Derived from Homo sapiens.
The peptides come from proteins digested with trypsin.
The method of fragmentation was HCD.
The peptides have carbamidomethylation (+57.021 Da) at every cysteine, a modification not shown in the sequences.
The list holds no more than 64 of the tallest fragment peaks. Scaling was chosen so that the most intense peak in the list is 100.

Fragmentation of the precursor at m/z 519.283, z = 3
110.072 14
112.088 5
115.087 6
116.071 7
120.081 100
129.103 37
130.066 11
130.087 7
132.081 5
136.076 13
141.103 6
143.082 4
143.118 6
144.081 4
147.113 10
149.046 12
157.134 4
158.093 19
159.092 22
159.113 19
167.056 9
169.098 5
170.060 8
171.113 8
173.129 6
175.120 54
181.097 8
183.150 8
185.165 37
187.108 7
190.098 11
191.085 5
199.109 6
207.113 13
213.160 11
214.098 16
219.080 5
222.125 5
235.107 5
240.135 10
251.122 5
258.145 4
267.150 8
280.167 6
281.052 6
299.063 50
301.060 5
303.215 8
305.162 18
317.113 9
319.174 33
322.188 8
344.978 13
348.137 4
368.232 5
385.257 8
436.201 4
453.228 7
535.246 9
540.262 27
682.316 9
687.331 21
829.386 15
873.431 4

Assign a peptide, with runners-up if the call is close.
  EKKPTVSVFSMFR (confidence 0.99)

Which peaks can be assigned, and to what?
[(175.12, "y1+"), (322.19, "y2+"), (453.23, "y3+"), (540.26, "y4+"), (687.33, "y5+"), (873.43, "y7+"), (258.15, "b2+"), (158.09, "y1-NH3+"), (305.16, "y2-NH3+"), (436.20, "y3-NH3+"), (240.14, "b2-H2O+"), (368.23, "b3-H2O+"), (112.09, "imm(R-NH3)"), (120.08, "imm(F)")]

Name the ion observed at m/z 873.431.
m/z 873.431 = y7+; the last 7 residues (SVFSMFR), charge 1+.